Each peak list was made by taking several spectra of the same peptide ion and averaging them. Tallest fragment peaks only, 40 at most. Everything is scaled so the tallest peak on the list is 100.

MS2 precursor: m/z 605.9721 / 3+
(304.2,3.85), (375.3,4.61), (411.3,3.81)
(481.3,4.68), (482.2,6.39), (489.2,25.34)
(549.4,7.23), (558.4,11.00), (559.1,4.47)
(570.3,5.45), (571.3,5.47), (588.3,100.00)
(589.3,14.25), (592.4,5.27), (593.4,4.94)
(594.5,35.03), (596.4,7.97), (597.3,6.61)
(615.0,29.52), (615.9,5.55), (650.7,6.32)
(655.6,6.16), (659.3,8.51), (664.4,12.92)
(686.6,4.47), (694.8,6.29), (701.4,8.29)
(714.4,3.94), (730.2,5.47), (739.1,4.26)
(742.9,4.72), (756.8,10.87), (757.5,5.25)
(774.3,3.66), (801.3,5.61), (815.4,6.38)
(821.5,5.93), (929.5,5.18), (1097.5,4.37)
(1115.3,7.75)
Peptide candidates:
1. QSVLADC[Carbamidomethyl]LNNIVNAER 99%
Monoisotopic mass: 1814.8945 Da | Bond coverage: 11 of 15 | Order not shown by the fragments: Q1-L4, D6-C7
Assigned peaks:
(304.2,3.85) y2+, (375.3,4.61) y3+, (411.3,3.81) none
(481.3,4.68) b5-H2O+, (482.2,6.39) b5-NH3+, (489.2,25.34) y4+
(549.4,7.23) none, (558.4,11.00) b10++, (559.1,4.47) none
(570.3,5.45) y5-H2O+, (571.3,5.47) y5-NH3+, (588.3,100.00) y5+
(589.3,14.25) y5+ isotope, (592.4,5.27) none, (593.4,4.94) none
(594.5,35.03) none, (596.4,7.97) none, (597.3,6.61) none
(615.0,29.52) b11++, (615.9,5.55) none, (650.7,6.32) none
(655.6,6.16) none, (659.3,8.51) y11++, (664.4,12.92) b12++
(686.6,4.47) none, (694.8,6.29) y12++, (701.4,8.29) y6+
(714.4,3.94) none, (730.2,5.47) none, (739.1,4.26) none
(742.9,4.72) none, (756.8,10.87) b14++, (757.5,5.25) none
(774.3,3.66) b7+, (801.3,5.61) none, (815.4,6.38) y7+
(821.5,5.93) b15++, (929.5,5.18) y8+, (1097.5,4.37) b10-H2O+
(1115.3,7.75) none

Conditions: Species of origin: Schizosaccharomyces pombe. Fragmented by CID. The fragment scans are low resolution (about ±0.5 m/z).